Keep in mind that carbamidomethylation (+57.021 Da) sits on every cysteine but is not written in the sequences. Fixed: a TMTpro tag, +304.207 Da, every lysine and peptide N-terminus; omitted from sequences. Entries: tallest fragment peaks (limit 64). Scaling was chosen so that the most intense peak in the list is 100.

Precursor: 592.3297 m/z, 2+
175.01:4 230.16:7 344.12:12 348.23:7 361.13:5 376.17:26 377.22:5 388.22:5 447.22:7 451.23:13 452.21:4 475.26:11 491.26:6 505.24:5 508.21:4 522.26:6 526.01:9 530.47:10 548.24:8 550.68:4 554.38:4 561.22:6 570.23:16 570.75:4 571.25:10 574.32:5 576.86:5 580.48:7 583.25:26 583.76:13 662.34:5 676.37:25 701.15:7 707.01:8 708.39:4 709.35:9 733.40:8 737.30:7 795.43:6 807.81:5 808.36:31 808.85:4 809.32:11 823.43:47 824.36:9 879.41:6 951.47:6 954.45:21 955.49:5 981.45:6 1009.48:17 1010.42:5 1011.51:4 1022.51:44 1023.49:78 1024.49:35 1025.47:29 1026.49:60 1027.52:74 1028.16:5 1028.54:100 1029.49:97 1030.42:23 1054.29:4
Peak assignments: {"y1": 175.01, "y2": 361.13, "y3": 508.21, "y5": 737.30, "y6": 808.36, "b1": 376.17, "b2": 447.22, "b3": 548.24, "b4": 676.37, "b5": 823.43, "b6": 1009.48, "y2-NH3": 344.12, "y3-NH3": 491.26, "a1": 348.23, "a5": 795.43, "precursor-H2O^2": 583.25, "b1 13C": 377.22, "b5 13C": 824.36, "b6 13C": 1010.42}
Top candidate: AATQFWR (almost certain, 99%)
Error: -1.8 ppm; Intensity explained: 24%; Bonds covered: 6 of 6; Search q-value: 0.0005; Organism: Homo sapiens

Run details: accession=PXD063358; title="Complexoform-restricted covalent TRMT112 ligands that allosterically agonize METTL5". This one is from Homo sapiens. The enzyme used for digestion was trypsin. Method used for fragmentation: CID. Fragment masses are of low resolution, good to about 0.5 m/z.